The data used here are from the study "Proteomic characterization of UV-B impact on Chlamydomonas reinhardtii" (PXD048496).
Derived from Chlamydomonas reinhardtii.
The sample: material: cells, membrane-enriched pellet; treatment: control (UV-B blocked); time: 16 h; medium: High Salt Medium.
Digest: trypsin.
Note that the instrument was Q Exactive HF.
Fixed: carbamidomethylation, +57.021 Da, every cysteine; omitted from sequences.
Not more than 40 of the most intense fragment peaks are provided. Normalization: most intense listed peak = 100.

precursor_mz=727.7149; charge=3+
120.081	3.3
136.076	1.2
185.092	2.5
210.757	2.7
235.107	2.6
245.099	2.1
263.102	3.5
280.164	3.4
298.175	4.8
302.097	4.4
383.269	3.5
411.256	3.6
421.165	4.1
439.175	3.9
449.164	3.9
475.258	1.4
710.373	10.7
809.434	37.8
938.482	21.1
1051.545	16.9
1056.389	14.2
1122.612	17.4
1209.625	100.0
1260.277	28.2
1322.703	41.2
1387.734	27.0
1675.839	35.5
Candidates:
1) FDGELPSILSALEVQGHNVR	strong, 90%
PTMs: none
Molecular formula: C96H153N27O31
Theoretical neutral mass: 2180.1226 Da
Mass error: +0.1 ppm
Share of listed intensity explained: 69%
Bonds covered: 9 of 19
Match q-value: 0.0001
Organism: Chlamydomonas reinhardtii
Assignments:
- 120.081: Imm-F
- 185.092: internal PS
- 235.107: a2
- 263.102: b2
- 280.164: internal LPS-H2O
- 298.175: internal LPS
- 302.097: internal DGE
- 411.256: internal LPSI
- 449.164: b4
- 710.373: y6
- 809.434: y7
- 938.482: y8
- 1051.545: y9
- 1122.612: y10
- 1209.625: y11
- 1322.703: y12